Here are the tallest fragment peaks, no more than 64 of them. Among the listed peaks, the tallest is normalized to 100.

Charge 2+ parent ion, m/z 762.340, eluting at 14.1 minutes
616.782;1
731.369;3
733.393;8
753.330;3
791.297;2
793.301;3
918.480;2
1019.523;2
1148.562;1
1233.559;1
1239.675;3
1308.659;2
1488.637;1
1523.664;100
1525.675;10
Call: YQGFC(cam)HPPMSATK 60%; VDC(cam)ETGQPQVAYR at M+1 15%
Precursor neutral mass: 1522.665 Da
Peak annotations, assuming the first: 616.782 y11++, 731.369 y7, 753.330 p-H2O++, 793.301 b6

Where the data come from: In terms of species, the sample is from Periconia digitata. Proteomic data were generated to support genome annotation of the fungus Periconia digitata, grown in several liquid media. Mycelium proteins were extracted sequentially with different buffers and analysed by LC-MS/MS. Sample details: strain: Y3 (CNCM I-4278); material: mycelium. The proteins underwent trypsin digestion. Data were collected on timsTOF Pro.